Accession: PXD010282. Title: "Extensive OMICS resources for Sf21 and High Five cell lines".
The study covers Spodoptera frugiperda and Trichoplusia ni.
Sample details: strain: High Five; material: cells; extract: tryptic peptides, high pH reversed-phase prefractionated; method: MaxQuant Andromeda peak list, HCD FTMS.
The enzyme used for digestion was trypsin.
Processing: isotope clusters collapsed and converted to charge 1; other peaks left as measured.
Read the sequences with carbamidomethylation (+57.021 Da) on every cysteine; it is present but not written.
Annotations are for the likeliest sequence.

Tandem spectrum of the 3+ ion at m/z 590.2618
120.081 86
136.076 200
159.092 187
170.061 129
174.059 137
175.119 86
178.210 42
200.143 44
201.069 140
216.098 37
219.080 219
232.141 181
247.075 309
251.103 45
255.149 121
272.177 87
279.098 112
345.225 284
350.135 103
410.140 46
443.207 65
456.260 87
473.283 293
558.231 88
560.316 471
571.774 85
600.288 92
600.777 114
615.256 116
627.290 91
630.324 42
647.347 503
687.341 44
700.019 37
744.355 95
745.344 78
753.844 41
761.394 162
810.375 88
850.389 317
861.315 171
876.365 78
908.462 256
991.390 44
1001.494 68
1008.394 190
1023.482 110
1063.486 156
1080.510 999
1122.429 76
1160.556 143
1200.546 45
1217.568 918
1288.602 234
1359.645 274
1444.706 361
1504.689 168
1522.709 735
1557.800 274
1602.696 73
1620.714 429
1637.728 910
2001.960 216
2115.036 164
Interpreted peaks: 120.081 is Imm-F, 136.076 is Imm-Y, 175.119 is y1, 216.098 is internal SQ, 219.080 is a2, 232.141 is y2, 247.075 is b2, 251.103 is internal DY-CO, 279.098 is internal DY, 345.225 is y3, 350.135 is internal DYA, 410.140 is b3, 443.207 is internal YAAH, 456.260 is y4-NH3, 473.283 is y4, 560.316 is y5, 600.288 is y11-H2O²⁺, 600.777 is y11-NH3²⁺, 630.324 is y6-NH3, 647.347 is y6, 761.394 is y7, 810.375 is y15-H2O²⁺, 861.315 is b8, 908.462 is y8, 1008.394 is b9, 1023.482 is y9, 1063.486 is y10-NH3, 1080.510 is y10, 1122.429 is b10, 1200.546 is y11-NH3, 1217.568 is y11, 1288.602 is y12, 1359.645 is y13, 1504.689 is y14-H2O, 1522.709 is y14, 1620.714 is y15-NH3, 1637.728 is y15
Assignment: MDYAAHGDFNSSQLGR [0.99]
Modifications: none
Molecular formula: C74H109N23O26S
Matched intensity: 74%
Bonds covered: 15 of 15
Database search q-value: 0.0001
Protein: CLIP-associating protein isoform X1 (LOC113500354, A0A7E5W8E6)
Position in protein: 1162-1177
Measured neutral mass: 1767.764 Da